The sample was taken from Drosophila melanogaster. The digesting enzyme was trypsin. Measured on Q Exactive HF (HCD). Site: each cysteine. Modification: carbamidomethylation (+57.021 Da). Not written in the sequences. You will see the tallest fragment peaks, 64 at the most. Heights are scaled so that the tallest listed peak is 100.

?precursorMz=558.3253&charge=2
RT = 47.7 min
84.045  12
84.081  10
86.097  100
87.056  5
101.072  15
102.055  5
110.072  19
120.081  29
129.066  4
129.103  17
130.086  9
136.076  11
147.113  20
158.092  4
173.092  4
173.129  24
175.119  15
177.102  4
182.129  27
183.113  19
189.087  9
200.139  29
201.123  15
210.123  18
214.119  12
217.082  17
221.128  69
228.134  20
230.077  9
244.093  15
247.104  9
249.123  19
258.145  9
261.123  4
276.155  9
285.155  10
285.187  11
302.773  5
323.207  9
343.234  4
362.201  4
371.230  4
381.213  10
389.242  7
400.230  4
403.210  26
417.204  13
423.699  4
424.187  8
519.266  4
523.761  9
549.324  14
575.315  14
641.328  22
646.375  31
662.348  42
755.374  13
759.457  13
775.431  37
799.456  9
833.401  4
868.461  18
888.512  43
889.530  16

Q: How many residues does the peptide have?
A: Residue count: 10.

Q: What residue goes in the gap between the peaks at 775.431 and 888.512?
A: Here the gap is 113.081, a match for leucine or isoleucine (L/I) with its residue mass of 113.084.

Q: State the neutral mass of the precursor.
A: Take the m/z, subtract 1.00728, multiply what remains by 2, and you get 1114.636 Da.

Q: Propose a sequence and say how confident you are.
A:
#1 QVILSSALER (near certain)

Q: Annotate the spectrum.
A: [(84.05, "immonium E-H2O"), (86.10, "immonium L/I"), (101.07, "a1"), (102.06, "immonium E"), (158.09, "y1-NH3"), (175.12, "y1"), (200.14, "a2"), (210.12, "b2-H2O"), (228.13, "b2"), (323.21, "b3-H2O"), (549.32, "precursor-H2O^2+"), (575.32, "y5"), (662.35, "y6"), (775.43, "y7"), (888.51, "y8")]

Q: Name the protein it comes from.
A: SET and MYND domain containing, arthropod-specific, member 2 (SmydA-2, Q9VVV8), residues 515 to 524.

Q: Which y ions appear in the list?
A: y1, y5, y6, y7 and y8.